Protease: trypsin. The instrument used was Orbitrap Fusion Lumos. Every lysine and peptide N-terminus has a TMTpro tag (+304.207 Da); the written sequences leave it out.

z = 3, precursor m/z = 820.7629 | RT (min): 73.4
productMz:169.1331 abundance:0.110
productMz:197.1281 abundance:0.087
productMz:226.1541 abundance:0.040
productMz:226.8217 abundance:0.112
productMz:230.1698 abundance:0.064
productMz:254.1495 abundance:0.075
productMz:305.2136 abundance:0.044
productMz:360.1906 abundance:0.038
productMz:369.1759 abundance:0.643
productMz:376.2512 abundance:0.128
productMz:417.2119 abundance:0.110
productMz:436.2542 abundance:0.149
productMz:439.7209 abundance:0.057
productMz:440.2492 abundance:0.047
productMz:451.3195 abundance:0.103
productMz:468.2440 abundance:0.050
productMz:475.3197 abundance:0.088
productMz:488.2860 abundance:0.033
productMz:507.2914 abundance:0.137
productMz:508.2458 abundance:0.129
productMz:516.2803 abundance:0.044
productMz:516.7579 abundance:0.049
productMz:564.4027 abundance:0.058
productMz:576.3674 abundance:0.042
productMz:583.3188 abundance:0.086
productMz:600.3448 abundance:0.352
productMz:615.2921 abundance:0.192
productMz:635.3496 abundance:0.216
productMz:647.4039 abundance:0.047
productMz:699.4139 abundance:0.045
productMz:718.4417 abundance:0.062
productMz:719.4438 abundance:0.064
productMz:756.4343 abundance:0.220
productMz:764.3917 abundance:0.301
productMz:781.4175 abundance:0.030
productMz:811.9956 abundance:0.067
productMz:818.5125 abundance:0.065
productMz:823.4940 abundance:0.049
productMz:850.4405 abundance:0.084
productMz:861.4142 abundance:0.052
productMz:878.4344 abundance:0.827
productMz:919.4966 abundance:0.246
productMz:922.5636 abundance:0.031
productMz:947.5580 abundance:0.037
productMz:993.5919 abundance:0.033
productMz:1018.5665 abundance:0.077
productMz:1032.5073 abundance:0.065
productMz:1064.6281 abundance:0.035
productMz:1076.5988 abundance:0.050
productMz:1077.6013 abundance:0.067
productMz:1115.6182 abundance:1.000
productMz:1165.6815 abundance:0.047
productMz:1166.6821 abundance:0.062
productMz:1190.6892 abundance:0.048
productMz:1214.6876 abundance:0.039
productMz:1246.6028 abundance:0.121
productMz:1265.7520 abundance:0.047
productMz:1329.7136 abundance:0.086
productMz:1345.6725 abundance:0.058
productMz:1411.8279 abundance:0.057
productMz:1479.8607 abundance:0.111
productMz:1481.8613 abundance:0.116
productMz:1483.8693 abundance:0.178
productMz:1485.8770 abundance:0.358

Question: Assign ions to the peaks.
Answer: {"internal VP-CO": 169.13, "internal VP": 197.13, "internal PGV": 254.15, "tag ion": 305.21, "internal PVY": 360.19, "internal PGVD": 369.18, "internal PVYG": 417.21, "b1": 436.25, "internal PGVDV": 468.24, "b2": 507.29, "internal PVYGV": 516.28, "y5-NH3": 583.32, "y5": 600.34, "b3": 635.35, "y6": 699.41, "y7": 756.43, "b4": 764.39, "a5": 850.44, "b5-NH3": 861.41, "b5": 878.43, "y8": 919.50, "y9": 1018.57, "b7": 1032.51, "y10": 1115.62, "y11": 1214.69, "b9": 1246.60, "y12": 1329.71, "b10": 1345.67}

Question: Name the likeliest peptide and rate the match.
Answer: MAQENPGVDVPVYGVPINTR (0.90)

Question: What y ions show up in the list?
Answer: y5, y6, y7, y8, y9, y10, y11 and y12.

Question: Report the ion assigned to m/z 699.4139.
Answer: Ion y6 is the peak at m/z 699.4139: the last 6 residues (VPINTR), charge 1+.

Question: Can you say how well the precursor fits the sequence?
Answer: With a calculated m/z of 820.7674, the error comes to -5.5 ppm.

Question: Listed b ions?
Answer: b1, b2, b3, b4, b5, b7, b9 and b10.